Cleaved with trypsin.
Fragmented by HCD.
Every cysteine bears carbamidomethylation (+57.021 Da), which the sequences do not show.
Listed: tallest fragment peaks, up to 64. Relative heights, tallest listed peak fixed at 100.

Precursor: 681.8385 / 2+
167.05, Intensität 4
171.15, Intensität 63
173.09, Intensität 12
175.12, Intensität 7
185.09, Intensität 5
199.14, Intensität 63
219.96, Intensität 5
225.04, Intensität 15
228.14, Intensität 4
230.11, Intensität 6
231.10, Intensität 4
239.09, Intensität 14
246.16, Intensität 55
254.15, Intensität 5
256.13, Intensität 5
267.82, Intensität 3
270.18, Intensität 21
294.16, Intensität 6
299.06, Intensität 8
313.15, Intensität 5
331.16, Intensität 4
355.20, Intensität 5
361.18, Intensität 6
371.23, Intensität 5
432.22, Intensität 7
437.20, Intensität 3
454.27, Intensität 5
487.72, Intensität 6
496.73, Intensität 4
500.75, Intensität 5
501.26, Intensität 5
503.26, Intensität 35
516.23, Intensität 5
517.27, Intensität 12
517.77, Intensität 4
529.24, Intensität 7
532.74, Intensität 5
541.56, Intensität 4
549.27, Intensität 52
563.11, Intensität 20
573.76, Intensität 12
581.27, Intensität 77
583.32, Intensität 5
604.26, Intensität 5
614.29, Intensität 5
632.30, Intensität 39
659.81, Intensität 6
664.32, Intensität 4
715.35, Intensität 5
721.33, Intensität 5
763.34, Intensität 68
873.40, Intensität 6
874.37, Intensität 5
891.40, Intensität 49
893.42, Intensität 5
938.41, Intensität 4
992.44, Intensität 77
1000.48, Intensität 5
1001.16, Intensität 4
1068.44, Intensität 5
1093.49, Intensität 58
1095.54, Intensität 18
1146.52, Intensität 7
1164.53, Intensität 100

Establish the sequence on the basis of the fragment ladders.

In neutral form, the 2+ precursor at m/z 681.8385 has a mass of 1361.662 Da.

y-ion series, C-terminus onward, starting at 19.018 (water plus a proton):
y1 175.12: +156.10 = R
y2 246.16: +71.04 = A
y3 361.18: +115.02 = D
y4 432.22: +71.04 = A
y5 503.26: +71.04 = A
y6 632.30: +129.04 = possibly E
y7 763.34: +131.04 = M
y8 891.40: +128.06 = Q
y9 992.44: +101.04 = T
y10 1093.49: +101.05 = T
y11 1164.53: +71.04 = A
From the last y ion up to MH+: 198.14 = possibly V + V

The b series goes from the N-terminus, and its starting value is a proton (1.007):
b2 199.14: +198.13 = possibly V + V
b3 270.18: +71.04 = A
b4 371.23: +101.05 = T

Together the steps give [gap 198.13]ATTQM[gap 129.04]AADAR, with each open stretch written as its mass.

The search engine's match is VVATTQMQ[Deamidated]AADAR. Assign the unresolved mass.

198.13 = VV (calculated 198.137)
129.04 = Q[Deamidated] (calculated 129.043)
Its calculated mass is 1361.661 Da, and the precursor gives 1361.662.

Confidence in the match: 99%
Ions assigned:
a(2): 171.15
AT internal: 173.09
y(1): 175.12
b(2): 199.14
TQ internal: 230.11
y(2): 246.16
b(3): 270.18
TTQ-H2O internal: 313.15
TTQ internal: 331.16
y(3): 361.18
b(4): 371.23
y(4): 432.22
y(8)-H2O^2+: 437.20
b(5)-H2O: 454.27
y(9)-H2O^2+: 487.72
y(9)^2+: 496.73
y(5): 503.26
y(11)-H2O^2+: 573.76
y(6)-H2O: 614.29
y(6): 632.30
y(7): 763.34
y(8)-H2O: 873.40
y(8)-NH3: 874.37
y(8): 891.40
y(9): 992.44
y(10): 1093.49
y(11)-H2O: 1146.52
y(11): 1164.53